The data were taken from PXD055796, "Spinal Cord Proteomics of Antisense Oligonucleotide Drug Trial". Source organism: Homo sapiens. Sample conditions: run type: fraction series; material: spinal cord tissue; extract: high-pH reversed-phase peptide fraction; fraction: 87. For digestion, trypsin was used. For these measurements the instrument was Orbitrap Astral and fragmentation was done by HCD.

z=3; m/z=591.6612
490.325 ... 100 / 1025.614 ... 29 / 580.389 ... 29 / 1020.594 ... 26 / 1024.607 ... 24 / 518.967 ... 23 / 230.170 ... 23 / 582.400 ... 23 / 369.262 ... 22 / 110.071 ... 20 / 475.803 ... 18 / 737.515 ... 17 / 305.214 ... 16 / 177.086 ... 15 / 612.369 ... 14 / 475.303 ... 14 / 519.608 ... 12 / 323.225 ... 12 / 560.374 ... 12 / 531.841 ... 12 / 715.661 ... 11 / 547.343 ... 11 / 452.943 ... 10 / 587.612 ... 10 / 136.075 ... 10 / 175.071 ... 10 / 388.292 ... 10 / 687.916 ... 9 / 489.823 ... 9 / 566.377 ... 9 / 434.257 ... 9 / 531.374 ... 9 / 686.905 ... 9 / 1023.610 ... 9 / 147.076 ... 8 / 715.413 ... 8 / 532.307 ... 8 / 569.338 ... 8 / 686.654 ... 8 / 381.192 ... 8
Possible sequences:
1) (tmtpro)-ELK(tmtpro)PM(ox)ASGASSA [0.90]
Modified residues: a TMTpro tag on the N-terminus, a TMTpro tag on K3 and oxidation on M5; Elemental formula: C63[13C]14H131N15[15N]4O25S; Precursor mass error: -1.0 ppm; Bond coverage: 5 of 11; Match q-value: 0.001; Precursor neutral mass: 1771.962 Da; Order not fixed by the main ion series: P4-M5, A6-S10, S11-A12
Fragment annotation: {"490.325": "b3++", "305.214": "tag ion", "177.086": "y2", "612.369": "b5++", "547.343": "b2", "434.257": "b1"}